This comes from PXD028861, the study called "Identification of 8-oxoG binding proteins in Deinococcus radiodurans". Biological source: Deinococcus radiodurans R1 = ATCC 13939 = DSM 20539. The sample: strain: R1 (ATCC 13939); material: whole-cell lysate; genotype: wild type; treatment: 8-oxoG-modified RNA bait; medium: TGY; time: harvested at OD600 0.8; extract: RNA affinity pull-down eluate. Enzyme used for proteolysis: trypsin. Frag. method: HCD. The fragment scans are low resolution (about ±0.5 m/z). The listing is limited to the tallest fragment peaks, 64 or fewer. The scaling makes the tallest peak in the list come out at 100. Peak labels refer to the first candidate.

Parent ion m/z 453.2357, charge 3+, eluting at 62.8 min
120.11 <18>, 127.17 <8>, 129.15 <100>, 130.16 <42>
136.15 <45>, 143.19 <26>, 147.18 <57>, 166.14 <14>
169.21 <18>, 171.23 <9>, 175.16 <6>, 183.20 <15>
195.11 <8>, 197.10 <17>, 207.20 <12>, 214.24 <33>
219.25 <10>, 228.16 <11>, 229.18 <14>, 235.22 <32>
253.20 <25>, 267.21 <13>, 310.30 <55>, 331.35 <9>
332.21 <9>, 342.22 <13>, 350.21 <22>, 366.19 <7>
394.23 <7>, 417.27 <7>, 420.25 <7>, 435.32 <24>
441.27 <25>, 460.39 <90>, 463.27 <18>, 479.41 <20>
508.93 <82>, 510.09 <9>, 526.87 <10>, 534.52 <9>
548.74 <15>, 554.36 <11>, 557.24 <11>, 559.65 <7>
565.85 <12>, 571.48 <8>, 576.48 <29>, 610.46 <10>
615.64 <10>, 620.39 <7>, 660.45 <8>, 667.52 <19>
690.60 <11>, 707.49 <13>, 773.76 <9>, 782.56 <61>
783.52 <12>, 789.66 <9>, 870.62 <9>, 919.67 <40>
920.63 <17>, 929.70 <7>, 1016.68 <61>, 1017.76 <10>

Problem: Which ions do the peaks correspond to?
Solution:
  147.18 y1 +K
  310.30 y2 +Y
  441.27 y3 +M
  554.36 y4 +L
  667.52 y5 +L
  782.56 y6 +D
  919.67 y7 +H
  460.39 y7++
  1016.68 y8 +P
  508.93 y8++
  565.85 y9++ +N
  615.64 y10++ +V
  129.15 b2 +GA
  228.16 b3 +V
  342.22 b4 +N
  576.48 b6 +PH
  136.15 Y immonium
  783.52 y6 isotope
  920.63 y7 isotope
  1017.76 y8 isotope

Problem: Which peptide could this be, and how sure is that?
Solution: GAVNPHDLLMYK
Est. probability: 0.99
Other possibilities: n/a

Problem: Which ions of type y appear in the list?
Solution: y1, y2, y3, y4, y5, y6, y7, y8, y9 and y10.

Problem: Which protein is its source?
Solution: DNA-directed RNA polymerase subunit beta' (rpoC, Q9RVW0), residues 1349 to 1360.